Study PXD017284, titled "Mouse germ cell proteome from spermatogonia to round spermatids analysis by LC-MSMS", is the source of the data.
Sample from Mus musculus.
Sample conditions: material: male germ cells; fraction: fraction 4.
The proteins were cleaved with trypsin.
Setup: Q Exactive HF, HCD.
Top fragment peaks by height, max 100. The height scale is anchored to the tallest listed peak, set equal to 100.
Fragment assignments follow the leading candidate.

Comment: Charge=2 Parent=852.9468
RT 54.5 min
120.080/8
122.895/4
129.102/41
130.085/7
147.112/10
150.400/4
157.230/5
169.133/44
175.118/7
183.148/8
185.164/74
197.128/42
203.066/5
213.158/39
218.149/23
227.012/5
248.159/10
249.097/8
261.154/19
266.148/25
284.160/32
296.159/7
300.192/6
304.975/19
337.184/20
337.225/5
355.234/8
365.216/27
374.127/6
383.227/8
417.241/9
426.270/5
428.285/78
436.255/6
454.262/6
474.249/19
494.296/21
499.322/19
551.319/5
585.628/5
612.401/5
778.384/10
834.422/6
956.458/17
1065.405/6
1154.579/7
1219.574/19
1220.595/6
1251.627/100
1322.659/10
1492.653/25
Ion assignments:
y1: 147.112
y2: 248.159
y4: 474.249
y10: 1154.579
y11: 1251.627
y12: 1322.659
b2: 197.128
b3: 284.160
b4: 383.227
b5: 454.262
b6: 551.319
y1-18: 129.102
y1-17: 130.085
b3-18: 266.148
b4-18: 365.216
b5-18: 436.255
a2: 169.133
a4: 355.234
a5: 426.270
PPT internal: 296.159
Shortlist:
1) PVSVAPPTPAWQPETK	99%
Modifications: none | Chemical formula: C79H121N19O23 | Calculated monoisotopic mass: 1703.8883 Da | Mass error: -5.4 ppm | Protein: La-related protein 1 (Larp1, Q6ZQ58) | Species: Mus musculus | Specificity: one end was not made by the enzyme